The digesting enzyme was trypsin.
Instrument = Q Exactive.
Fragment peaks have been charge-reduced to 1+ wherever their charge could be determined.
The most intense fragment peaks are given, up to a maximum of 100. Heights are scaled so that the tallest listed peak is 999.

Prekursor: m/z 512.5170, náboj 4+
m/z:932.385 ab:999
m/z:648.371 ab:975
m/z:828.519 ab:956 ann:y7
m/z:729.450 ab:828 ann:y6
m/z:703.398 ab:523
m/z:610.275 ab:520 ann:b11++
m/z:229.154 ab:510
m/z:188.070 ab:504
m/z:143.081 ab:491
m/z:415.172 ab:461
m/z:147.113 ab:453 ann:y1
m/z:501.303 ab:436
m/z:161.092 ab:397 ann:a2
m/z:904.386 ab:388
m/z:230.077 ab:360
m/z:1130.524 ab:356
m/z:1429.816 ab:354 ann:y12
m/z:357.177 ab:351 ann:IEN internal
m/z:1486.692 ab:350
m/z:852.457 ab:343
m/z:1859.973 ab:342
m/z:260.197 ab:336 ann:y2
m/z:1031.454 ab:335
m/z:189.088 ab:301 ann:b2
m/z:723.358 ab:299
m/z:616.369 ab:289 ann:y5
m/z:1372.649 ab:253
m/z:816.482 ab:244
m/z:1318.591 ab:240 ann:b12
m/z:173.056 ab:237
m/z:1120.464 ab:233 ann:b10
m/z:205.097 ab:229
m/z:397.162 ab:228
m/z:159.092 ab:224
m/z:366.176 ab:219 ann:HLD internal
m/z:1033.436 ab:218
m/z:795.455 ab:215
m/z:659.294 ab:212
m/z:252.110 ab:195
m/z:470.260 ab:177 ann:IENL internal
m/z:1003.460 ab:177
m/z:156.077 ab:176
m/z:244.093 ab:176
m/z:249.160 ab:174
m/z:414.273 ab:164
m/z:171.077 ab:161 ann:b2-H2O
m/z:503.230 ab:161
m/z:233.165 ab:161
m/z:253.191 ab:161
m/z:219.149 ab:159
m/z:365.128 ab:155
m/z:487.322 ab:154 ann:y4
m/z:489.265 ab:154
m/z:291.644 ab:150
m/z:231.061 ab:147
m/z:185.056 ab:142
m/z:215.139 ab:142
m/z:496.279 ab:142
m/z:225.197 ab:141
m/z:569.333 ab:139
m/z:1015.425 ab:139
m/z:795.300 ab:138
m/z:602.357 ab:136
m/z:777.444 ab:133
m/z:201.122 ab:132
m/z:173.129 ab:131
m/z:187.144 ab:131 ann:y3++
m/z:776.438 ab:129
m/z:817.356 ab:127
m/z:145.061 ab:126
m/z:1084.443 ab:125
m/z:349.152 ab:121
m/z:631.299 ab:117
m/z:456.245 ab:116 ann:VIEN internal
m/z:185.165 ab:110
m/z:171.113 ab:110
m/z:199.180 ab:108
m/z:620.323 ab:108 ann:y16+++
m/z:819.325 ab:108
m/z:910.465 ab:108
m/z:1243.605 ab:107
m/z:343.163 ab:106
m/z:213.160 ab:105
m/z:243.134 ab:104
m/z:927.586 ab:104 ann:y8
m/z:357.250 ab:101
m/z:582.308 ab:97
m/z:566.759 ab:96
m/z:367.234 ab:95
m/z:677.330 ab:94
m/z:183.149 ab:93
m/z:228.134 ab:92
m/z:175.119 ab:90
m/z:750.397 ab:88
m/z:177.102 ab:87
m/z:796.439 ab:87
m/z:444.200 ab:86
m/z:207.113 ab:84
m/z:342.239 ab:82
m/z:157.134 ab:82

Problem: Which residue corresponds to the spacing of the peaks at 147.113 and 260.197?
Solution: Gap 113.084: leucine or isoleucine (L/I), residue mass 113.084.

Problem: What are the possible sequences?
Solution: STDDAQHLDHVVIENLIK
Confidence: 99%

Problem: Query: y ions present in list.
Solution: y1, y2, y3, y4, y5, y6, y7, y8, y12 and y16.

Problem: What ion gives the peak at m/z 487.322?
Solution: m/z: 487.322 | Ion: y4 | Description: the last 4 residues (NLIK), charge 1+